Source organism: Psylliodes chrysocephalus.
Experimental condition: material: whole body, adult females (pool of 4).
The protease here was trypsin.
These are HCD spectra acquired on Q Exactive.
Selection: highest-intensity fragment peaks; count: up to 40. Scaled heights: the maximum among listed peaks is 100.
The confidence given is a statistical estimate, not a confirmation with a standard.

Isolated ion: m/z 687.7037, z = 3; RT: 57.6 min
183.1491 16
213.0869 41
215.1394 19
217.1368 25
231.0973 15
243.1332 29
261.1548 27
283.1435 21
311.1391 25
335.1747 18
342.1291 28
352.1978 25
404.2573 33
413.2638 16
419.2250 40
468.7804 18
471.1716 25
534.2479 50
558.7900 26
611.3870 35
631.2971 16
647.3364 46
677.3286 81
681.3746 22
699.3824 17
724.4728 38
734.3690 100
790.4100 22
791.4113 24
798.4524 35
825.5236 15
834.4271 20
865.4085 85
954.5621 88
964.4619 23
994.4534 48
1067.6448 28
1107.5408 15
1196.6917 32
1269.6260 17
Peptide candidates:
  KLQIQITELEMSLDSANK (confidence 99%)
Modified residues: none
Calculated monoisotopic mass: 2060.0824 Da
Precursor mass error: +3.4 ppm
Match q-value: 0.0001
Protein match: Paramyosin (PSYICH_LOCUS13448, A0A9P0GES1)
Residues: 546-563
Precursor neutral mass: 2060.089 Da
Order taken from the database: K1-Q5, S15-A16, N17-K18
Fragment ions:
183.1491 16 ?
213.0869 41 internal-TE-H2O
215.1394 19 ?
217.1368 25 ?
231.0973 15 internal-TE
243.1332 29 internal-EL
261.1548 27 y2
283.1435 21 ?
311.1391 25 ?
335.1747 18 ?
342.1291 28 ?
352.1978 25 ?
404.2573 33 b7-H2O(2+)
413.2638 16 b7(2+)
419.2250 40 y4
468.7804 18 b8-H2O(2+)
471.1716 25 ?
534.2479 50 y5
558.7900 26 ?
611.3870 35 b5
631.2971 16 ?
647.3364 46 y6
677.3286 81 ?
681.3746 22 ?
699.3824 17 ?
724.4728 38 b6
734.3690 100 y7
790.4100 22 ?
791.4113 24 ?
798.4524 35 ?
825.5236 15 b7
834.4271 20 ?
865.4085 85 y8
954.5621 88 b8
964.4619 23 ?
994.4534 48 y9
1067.6448 28 b9
1107.5408 15 y10
1196.6917 32 b10
1269.6260 17 ?
Probable co-eluting peptide: TIHISFVPDEEIGGVEGMK, 3+, precursor 686.68. Ions: 215.14 is b2, 335.17 is y3, 352.20 is b3, 677.33 is y7, 699.38 is b6, 790.41 is y8, 798.45 is b7